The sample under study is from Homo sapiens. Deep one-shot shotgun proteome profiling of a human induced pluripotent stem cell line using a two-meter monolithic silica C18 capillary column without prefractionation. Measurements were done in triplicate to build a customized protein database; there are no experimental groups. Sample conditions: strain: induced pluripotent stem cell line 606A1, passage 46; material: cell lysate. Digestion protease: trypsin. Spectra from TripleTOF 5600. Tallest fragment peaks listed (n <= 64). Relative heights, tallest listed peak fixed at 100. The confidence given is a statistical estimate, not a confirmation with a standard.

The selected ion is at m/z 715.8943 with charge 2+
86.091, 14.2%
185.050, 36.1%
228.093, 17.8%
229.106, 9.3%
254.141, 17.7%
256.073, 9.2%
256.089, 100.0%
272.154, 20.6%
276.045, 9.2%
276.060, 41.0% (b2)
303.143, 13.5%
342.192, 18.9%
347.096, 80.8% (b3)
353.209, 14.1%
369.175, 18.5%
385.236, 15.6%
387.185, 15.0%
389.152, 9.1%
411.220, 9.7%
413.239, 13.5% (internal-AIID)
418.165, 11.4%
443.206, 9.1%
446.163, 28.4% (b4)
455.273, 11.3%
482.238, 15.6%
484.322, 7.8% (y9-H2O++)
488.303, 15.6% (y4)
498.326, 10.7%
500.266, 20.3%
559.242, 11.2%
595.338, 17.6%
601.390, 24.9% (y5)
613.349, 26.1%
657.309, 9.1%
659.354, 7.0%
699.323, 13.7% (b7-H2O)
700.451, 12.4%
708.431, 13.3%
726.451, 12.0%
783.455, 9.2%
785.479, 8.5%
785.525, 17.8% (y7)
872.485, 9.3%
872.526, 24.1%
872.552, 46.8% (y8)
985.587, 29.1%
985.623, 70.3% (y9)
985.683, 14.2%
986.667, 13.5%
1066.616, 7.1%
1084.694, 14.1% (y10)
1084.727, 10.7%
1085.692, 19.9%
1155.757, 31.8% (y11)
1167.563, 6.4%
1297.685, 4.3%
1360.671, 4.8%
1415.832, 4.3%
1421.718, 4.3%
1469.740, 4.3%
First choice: DC[Carbamidomethyl]AVLSAIIDLIK
Confidence: firm, 99%
Molecular formula: C63H111N15O20S | Monoisotopic mass: 1429.7851 Da | Error: -7.7 ppm | Bond coverage: 7 of 12 | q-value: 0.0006 | Protein: ATP-dependent DNA/RNA helicase DHX36 (DHX36, Q9H2U1) | Neutral mass: 1429.774 Da